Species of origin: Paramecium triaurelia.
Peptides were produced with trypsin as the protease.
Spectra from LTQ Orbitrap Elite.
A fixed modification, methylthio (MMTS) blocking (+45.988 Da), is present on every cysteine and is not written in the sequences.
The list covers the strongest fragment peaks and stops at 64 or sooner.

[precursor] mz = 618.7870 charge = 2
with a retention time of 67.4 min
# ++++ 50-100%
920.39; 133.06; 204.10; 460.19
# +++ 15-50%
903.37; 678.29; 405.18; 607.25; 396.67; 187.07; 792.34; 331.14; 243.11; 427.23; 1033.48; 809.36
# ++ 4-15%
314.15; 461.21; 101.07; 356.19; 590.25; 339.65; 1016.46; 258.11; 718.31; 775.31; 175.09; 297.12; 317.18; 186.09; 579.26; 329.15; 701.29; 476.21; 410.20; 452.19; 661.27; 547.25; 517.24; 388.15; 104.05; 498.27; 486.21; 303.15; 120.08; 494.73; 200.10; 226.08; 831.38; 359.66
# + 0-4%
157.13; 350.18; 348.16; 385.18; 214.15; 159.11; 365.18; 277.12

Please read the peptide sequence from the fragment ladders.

In neutral form, the 2+ precursor at m/z 618.7870 has a mass of 1235.559 Da.

y series, read from the C-terminus, beginning at water plus a proton (19.018):
y1 133.06: +114.04 = N
y2 204.10: +71.04 = A
y3 317.18: +113.08 = L/I
MH+ - last y ion: 919.39 = unidentified residues

b ions in order from the N-terminus, measured from a proton (1.007):
b ion 331.14: +330.13 = unidentified residues
b ion 460.19: +129.05 = E
b ion 607.25: +147.06 = F
b ion 678.29: +71.04 = A
b ion 792.34: +114.05 = N
b ion 920.39: +128.05 = Q
b ion 1033.48: +113.09 = L/I
Subtract the last b ion from the whole peptide (MH+, less water): 185.08 = a gap that may be A + N, or G + Q (this step gives no order)

Sequence with mass gaps: <330.13>EFANQLAN. L is written for L/I.

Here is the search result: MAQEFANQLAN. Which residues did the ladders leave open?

The gap of 330.13 is MAQ, calculated 330.136.
Peptide mass: 1235.560 Da (calculated).

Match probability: 99%
Fragment matches: 101.07 = immonium Q | 104.05 = immonium M | 120.08 = immonium F | 133.06 = y1 | 175.09 = a2 | 186.09 = y2-18 | 187.07 = y2-17 | 200.10 = int. AQ | 204.10 = y2 | 243.11 = int. NQ | 258.11 = int. QE | 277.12 = int. EF | 303.15 = a3 | 314.15 = int. ANQ | 317.18 = y3 | 329.15 = int. AQE | 331.14 = b3 | 348.16 = int. EFA | 356.19 = int. NQL | 427.23 = y4-18 | 460.19 = b4 | 476.21 = int. AQEF | 579.26 = a5 | 607.25 = b5 | 661.27 = b6-17 | 678.29 = b6 | 775.31 = b7-17 | 792.34 = b7 | 903.37 = b8-17 | 920.39 = b8 | 1016.46 = b9-17 | 1033.48 = b9